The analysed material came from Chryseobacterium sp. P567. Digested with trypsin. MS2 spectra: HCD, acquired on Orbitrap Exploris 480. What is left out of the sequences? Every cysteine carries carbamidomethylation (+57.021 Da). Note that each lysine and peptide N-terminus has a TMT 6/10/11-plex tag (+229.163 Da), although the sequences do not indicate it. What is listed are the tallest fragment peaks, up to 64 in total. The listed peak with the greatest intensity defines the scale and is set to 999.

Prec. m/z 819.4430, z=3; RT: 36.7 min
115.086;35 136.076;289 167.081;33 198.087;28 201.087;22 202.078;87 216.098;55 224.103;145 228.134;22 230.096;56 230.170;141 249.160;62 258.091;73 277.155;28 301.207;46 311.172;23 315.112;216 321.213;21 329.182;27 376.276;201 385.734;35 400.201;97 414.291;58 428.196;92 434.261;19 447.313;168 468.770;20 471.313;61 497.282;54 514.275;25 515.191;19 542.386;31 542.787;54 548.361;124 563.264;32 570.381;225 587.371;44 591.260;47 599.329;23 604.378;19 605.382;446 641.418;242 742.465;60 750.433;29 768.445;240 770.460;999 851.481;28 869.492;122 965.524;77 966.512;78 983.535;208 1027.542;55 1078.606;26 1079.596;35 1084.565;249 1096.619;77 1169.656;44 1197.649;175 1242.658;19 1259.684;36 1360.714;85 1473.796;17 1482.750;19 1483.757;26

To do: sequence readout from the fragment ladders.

The precursor at m/z 819.4430, charge 3+, has a neutral mass of 2455.307 Da.

y-ion ladder, read starting at the C-terminus, from H2O plus a proton (19.018):
y1 376.276: +357.258 = K(+229.16)
y2 447.313: +71.037 = A
y3 548.361: +101.048 = T
y4 605.382: +57.021 = G
y5 768.445: +163.063 = Y
y6 869.492: +101.047 = T
y7 983.535: +114.043 = N
y8 1096.619: +113.084 = L/I
y9 1259.684: +163.065 = Y
Between the last y ion and the whole peptide (MH+): 1196.63 = an unassigned stretch

Reading from the N-terminal end, the b series starts at a proton (1.007):
b1 301.207: +300.200 = A with the terminal +229.16
b2 414.291: +113.084 = L/I
b3 471.313: +57.022 = G
b4 570.381: +99.068 = V
b5 641.418: +71.037 = A
b6 770.460: +129.042 = E
b8 1027.542: +257.082 = a mass that would fit C(+57.02) + P, or E + Q
b9 1084.565: +57.023 = G
b10 1197.649: +113.084 = L/I
b11 1360.714: +163.065 = Y
b12 1473.796: +113.082 = L/I

Reading, N- to C-terminus: ALGVAE<257.082>GLYLNTYGTAK (unresolved stretches are given as masses). Mass does not tell L from I, so L stands for either.

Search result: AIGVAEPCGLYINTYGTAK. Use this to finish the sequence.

Gap 257.082 -> PC[Carbamidomethyl] (257.083)
The whole peptide comes to 2455.319 Da, against 2455.307 measured.

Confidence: 99%
Fragment assignments: b6 = 770.460; y4 = 605.382; Imm-Y = 136.076; b9 = 1084.565; b5 = 641.418; y5 = 768.445; b4 = 570.381; internal PCG = 315.112; y7 = 983.535; y1 = 376.276; b10 = 1197.649; y2 = 447.313; tag ion = 230.170; y3 = 548.361; y6 = 869.492; internal PCGL = 428.196; b11 = 1360.714; y7-17 = 966.512; y7-18 = 965.524; y8 = 1096.619; internal PC = 258.091; internal LY-28 = 249.160; b3 = 471.313; a6 = 742.465; b2 = 414.291; internal PC-28 = 230.096; b8 = 1027.542; internal NT = 216.098; internal PCGLY = 591.260; b1 = 301.207; a10 = 1169.656; y4-18 = 587.371; y9 = 1259.684; y8-17 = 1079.596; a4 = 542.386; y5-18 = 750.433; internal LY = 277.155; y6-18 = 851.481; internal NT-18 = 198.087; internal INT = 329.182; y8-18 = 1078.606; internal INT-18 = 311.172; internal AE = 201.087; internal IN = 228.134; y9-17 = 1242.658; b12 = 1473.796